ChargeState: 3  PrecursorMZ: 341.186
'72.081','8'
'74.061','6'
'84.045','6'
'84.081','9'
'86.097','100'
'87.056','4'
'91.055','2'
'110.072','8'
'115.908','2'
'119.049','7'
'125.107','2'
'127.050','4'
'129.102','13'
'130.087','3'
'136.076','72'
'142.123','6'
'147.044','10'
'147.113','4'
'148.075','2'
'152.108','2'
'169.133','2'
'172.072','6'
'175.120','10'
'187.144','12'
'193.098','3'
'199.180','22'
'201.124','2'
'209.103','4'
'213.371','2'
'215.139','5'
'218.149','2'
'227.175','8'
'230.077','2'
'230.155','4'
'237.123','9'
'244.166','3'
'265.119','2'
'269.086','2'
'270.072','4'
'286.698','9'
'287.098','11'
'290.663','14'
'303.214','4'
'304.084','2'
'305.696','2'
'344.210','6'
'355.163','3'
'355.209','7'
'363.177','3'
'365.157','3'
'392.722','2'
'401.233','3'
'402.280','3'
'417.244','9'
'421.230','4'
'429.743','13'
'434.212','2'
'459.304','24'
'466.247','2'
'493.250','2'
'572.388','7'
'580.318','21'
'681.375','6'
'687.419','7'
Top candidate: YGNDLGVKR (high, 99%)
Monoisotopic mass: 1020.5352 Da
Share of listed intensity explained: 57%
Cleavages seen: 8 of 8
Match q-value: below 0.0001
Neutral mass: 1020.536 Da
Fragment matches: Imm-L/I 86.097, Imm-Y 136.076, y4 459.304, y8^2 429.743, int. GND 287.098, y1 175.120, y5^2 286.698, Imm-K-17 84.081, Imm-V 72.081, y5 572.388, y6 687.419, y6^2 344.210, int. GN 172.072, y8-17^2 421.230, y4^2 230.155, y2 303.214, Imm-N 87.056, y7^2 401.233, a2 193.098, y3 402.280, int. ND 230.077, y7-17^2 392.722

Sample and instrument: The sample material stems from Maribacter sp. MAR_2009_72. Recorded for this sample: strain: MAR_2009_72 (DSM 29384); material: cells; medium: HaHa_100V with 0.3 g/L casamino acids; treatment: galactose; dose: 2 g/L; time: harvest at OD600 0.25. Proteolytic enzyme: trypsin. Data were collected with HCD fragmentation on Q Exactive HF.